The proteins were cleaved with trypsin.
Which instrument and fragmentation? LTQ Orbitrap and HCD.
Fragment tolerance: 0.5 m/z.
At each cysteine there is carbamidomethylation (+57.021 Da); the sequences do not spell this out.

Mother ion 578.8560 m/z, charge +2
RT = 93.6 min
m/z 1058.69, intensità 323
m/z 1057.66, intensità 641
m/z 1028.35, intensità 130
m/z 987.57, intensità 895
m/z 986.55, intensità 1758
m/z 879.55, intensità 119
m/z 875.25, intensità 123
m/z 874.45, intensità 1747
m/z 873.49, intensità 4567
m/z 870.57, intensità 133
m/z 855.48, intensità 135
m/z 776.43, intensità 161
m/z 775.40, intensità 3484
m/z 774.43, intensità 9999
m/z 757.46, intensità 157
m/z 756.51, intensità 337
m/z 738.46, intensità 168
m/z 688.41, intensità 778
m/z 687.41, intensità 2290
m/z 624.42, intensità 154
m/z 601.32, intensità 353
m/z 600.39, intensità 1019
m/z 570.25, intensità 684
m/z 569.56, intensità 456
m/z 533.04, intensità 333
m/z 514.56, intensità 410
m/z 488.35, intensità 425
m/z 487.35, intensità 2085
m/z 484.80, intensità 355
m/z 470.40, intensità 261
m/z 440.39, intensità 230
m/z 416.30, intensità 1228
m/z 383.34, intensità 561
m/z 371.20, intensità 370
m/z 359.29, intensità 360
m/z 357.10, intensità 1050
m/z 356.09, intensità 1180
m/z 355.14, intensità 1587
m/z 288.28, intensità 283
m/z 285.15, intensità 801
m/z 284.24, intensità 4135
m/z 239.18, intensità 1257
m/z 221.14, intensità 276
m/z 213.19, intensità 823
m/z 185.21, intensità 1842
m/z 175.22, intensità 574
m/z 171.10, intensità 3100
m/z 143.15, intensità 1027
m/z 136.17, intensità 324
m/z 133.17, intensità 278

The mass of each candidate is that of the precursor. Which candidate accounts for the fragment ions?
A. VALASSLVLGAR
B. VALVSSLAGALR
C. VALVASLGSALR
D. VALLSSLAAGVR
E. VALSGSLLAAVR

It is B, VALVSSLAGALR. Matches among the b and y ions: 8 for A, 15 for B, 10 for C, 7 for D and 8 for E.

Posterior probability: 99%
Interpreted peaks: 175.22 y(1)+ +R, 288.28 y(2)+ +L, 359.29 y(3)+ +A, 416.30 y(4)+ +G, 487.35 y(5)+ +A, 600.39 y(6)+ +L, 687.41 y(7)+ +S, 774.43 y(8)+ +S, 873.49 y(9)+ +V, 986.55 y(10)+ +L, 1057.66 y(11)+ +A, 171.10 b(2)+ +VA, 284.24 b(3)+ +L, 383.34 b(4)+ +V, 470.40 b(5)+ +S, 756.51 y(8)-H2O+, 855.48 y(9)-H2O+, 484.80 y(10)-H2O++, 143.15 a(2)+, 355.14 a(4)+, 488.35 y(5)+ 13C, 601.32 y(6)+ 13C, 688.41 y(7)+ 13C, 775.40 y(8)+ 13C, 874.45 y(9)+ 13C, 987.57 y(10)+ 13C, 1058.69 y(11)+ 13C